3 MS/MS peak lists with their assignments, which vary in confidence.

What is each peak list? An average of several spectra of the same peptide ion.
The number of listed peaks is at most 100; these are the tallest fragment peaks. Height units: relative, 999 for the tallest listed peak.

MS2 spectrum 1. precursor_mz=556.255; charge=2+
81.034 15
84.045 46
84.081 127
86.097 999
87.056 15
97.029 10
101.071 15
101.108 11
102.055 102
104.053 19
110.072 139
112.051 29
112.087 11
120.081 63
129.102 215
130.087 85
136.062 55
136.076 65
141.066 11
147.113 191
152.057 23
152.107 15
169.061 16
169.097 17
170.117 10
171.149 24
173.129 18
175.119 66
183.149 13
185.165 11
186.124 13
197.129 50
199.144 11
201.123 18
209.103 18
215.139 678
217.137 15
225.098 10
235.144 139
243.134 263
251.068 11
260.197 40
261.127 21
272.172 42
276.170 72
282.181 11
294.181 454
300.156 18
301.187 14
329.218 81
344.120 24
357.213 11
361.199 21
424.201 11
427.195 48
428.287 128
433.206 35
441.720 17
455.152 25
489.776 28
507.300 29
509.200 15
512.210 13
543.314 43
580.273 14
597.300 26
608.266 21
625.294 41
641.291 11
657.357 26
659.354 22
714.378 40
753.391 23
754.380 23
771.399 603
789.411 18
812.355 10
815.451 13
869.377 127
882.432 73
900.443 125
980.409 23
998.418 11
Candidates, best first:
#1 LEGGNDVS[Phospho]LK - confident, 99%
Identified fragments:
m/z 84.045: imm. E-H2O
m/z 84.081: imm. K-NH3
m/z 86.097: imm. L/I
m/z 87.056: imm. N
m/z 101.108: imm. K
m/z 102.055: imm. E
m/z 129.102: y_1-H2O
m/z 130.087: y_1-NH3
m/z 147.113: y_1
m/z 215.139: a_2
m/z 243.134: b_2
m/z 260.197: y_2
m/z 300.156: b_3
m/z 329.218: y_3-H3PO4
m/z 344.120: int GGND
m/z 427.195: y_3
m/z 428.287: y_4-H3PO4
m/z 543.314: y_5-H3PO4
m/z 641.291: y_5
m/z 657.357: y_6-H3PO4
m/z 714.378: y_7-H3PO4
m/z 771.399: y_8-H3PO4
m/z 812.355: y_7
m/z 869.377: y_8
m/z 900.443: y_9-H3PO4
m/z 980.409: y_9-H2O
m/z 998.418: y_9

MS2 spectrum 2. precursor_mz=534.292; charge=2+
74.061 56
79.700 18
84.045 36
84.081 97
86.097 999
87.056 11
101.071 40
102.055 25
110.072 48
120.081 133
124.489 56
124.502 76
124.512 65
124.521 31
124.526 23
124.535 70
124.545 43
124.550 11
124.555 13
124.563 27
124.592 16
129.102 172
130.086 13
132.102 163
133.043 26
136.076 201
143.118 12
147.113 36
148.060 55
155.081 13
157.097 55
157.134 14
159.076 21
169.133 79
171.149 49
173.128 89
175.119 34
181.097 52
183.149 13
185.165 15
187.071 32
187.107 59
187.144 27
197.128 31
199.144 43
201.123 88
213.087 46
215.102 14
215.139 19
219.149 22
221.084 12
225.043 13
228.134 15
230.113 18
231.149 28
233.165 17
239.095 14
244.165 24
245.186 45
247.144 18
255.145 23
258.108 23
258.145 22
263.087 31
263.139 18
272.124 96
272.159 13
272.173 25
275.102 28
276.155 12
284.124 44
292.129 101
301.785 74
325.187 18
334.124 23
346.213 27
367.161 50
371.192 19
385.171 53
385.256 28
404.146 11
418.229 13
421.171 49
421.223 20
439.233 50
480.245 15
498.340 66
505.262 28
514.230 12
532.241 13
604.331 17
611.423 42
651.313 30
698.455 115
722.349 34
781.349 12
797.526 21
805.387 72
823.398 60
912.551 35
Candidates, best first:
#1 KYFPDATIL - confident, 99%
Identified fragments:
m/z 74.061: imm. T
m/z 84.081: imm. K-NH3
m/z 86.097: imm. L/I
m/z 120.081: imm. F
m/z 132.102: y_1
m/z 136.076: imm. Y
m/z 245.186: y_2
m/z 284.124: int PDA
m/z 385.171: int PDAT
m/z 421.223: b_3-H2O
m/z 439.233: b_3
m/z 651.313: b_5
m/z 722.349: b_6
m/z 805.387: b_7-H2O
m/z 823.398: b_7

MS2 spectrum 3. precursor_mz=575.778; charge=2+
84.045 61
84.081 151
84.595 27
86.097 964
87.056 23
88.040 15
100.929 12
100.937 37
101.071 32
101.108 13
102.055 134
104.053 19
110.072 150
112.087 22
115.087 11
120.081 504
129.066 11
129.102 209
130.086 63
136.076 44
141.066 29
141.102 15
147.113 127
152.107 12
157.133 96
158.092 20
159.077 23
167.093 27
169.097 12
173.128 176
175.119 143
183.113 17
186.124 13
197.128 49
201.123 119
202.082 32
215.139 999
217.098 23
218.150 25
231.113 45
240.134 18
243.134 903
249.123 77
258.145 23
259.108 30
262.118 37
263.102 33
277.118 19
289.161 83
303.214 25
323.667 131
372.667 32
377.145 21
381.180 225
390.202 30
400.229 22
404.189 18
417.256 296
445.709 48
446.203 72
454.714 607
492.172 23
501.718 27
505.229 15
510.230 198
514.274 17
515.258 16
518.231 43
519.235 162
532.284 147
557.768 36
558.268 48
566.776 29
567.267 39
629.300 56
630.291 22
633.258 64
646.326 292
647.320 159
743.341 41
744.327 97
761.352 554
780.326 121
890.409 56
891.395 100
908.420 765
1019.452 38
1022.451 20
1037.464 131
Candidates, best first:
#1 LEFN[Deamidated]NDNRK - likely, 80%
#2 LEFNN[Deamidated]DNRK - unlikely, 15%
Identified fragments for the first candidate:
m/z 84.045: imm. E-H2O
m/z 84.081: imm. K-NH3
m/z 86.097: imm. L/I
m/z 87.056: imm. N
m/z 88.040: imm. D
m/z 101.108: imm. K
m/z 102.055: imm. E
m/z 112.087: imm. R-NH3
m/z 120.081: imm. F
m/z 129.102: y_1-H2O
m/z 130.086: y_1-NH3
m/z 147.113: y_1
m/z 215.139: a_2
m/z 243.134: b_2
m/z 249.123: int EF-CO
m/z 259.108: int EF-H2O
m/z 263.102: int FN[Deamidated]
m/z 277.118: int EF
m/z 303.214: y_2
m/z 323.667: y_5++
m/z 372.667: y_6-NH3++
m/z 377.145: int FN[Deamidated]N
m/z 381.180: y_6++
m/z 390.202: b_3
m/z 400.229: y_3-NH3
m/z 417.256: y_3
m/z 445.709: y_7-H2O++
m/z 446.203: y_7-NH3++
m/z 454.714: y_7++
m/z 492.172: int FN[Deamidated]ND
m/z 505.229: b_4
m/z 510.230: y_8-H2O++
m/z 514.274: y_4-H2O
m/z 515.258: y_4-NH3
m/z 519.235: y_8++
m/z 532.284: y_4
m/z 566.776: precursor-H2O++
m/z 567.267: precursor-NH3++
m/z 629.300: y_5-NH3
m/z 646.326: y_5
m/z 647.320: y_5 isotope
m/z 743.341: y_6-H2O
m/z 744.327: y_6-NH3
m/z 761.352: y_6
m/z 890.409: y_7-H2O
m/z 891.395: y_7-NH3
m/z 908.420: y_7
m/z 1019.452: y_8-H2O
m/z 1037.464: y_8

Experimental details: Sample species: Escherichia coli. The data were collected using HCD fragmentation.